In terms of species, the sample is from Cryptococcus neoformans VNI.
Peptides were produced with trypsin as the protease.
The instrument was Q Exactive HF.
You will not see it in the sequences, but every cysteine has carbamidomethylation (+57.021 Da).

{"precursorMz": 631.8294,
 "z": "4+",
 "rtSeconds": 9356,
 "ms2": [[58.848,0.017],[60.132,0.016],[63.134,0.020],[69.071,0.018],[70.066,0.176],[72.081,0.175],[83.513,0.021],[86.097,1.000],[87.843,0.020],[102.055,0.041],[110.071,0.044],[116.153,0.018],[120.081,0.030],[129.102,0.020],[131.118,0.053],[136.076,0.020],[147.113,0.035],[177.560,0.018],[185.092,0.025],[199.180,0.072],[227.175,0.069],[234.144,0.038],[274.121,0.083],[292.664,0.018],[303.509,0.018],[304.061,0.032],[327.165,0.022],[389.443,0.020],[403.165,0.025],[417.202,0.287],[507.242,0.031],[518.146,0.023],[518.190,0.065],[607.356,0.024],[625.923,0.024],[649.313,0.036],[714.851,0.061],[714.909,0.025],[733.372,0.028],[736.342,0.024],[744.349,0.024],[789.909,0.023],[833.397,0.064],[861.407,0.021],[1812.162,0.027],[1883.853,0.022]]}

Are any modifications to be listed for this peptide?
None to report.

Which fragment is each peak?
  70.066 immonium P
  72.081 immonium V
  86.097 immonium L/I
  102.055 immonium E
  110.071 immonium H
  129.102 y1-H2O
  147.113 y1
  185.092 internal PS
  199.180 internal IL-CO
  227.175 internal IL
  234.144 y2
  274.121 b2
  327.165 internal PSAA
  403.165 b3
  417.202 y9 2+
  507.242 y5
  518.190 b4
  649.313 y7
  733.372 b12 2+
  736.342 y8
  744.349 b6
  789.909 b13 2+
  833.397 y9

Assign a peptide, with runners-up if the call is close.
{"ICEDILEVLDKHLIPSAASGESK": "secure"}

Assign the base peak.
m/z 86.097 corresponds to immonium L/I, i.e. the immonium ion of leucine or isoleucine.

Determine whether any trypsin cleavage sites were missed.
The missed-cleavage count is 1, with no cut after K11.

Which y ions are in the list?
y1, y2, y5, y7, y8 and y9.

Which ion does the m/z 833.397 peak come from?
Peak at m/z 833.397, assigned y9: the last 9 residues (PSAASGESK), charge 1+.